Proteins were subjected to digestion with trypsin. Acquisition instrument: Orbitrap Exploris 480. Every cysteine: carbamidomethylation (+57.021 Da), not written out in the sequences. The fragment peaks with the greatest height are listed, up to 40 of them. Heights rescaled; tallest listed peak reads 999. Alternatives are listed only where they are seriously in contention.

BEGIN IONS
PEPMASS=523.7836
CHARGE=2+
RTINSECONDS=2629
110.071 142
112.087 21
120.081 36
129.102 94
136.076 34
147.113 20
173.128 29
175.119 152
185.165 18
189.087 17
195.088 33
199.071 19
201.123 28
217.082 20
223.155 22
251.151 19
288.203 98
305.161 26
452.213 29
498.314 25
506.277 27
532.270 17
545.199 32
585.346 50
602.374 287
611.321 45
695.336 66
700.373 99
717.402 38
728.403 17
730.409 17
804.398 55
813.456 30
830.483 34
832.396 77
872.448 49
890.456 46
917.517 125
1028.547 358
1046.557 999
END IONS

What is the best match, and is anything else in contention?
ESLDSALRR
P(correct): 98%
Not ruled out: none close

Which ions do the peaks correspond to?
immonium R-NH3 at 112.09, y1 at 175.12, a2 at 189.09, b2-H2O at 199.07, b2 at 217.08, y4-NH3 at 498.31, y5-NH3 at 585.35, y5 at 602.37, y6-NH3 at 700.37, y6 at 717.40, y7-NH3 at 813.46, y7 at 830.48, b8 at 872.45, y8 at 917.52, precursor at 1046.56